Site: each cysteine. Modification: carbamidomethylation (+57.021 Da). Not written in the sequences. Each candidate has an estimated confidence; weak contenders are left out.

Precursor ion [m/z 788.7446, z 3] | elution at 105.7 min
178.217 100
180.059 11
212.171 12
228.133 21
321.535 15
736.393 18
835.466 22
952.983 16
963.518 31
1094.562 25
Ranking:
  INLNCTQK[GG]ALMQVVDFLSR [90%]
Monoisotopic mass: 2363.2090 Da
Precursor mass error: +1.3 ppm
Bond coverage: 5 of 18
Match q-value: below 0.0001
Protein's organism: Homo sapiens
Annotated peaks:
963.52	y8
1094.56	y9
835.47	y7
228.13	b2
736.39	y6

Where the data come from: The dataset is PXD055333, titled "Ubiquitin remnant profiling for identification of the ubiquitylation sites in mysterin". Species: Homo sapiens. Conditions of this sample: strain: HEK293T; material: cells; genotype: mysterin RING finger mutant (H4014N) overexpression; extract: K-ε-GG ubiquitin remnant peptide enrichment. The protease here was trypsin. Instrument: Orbitrap Fusion Lumos, HCD.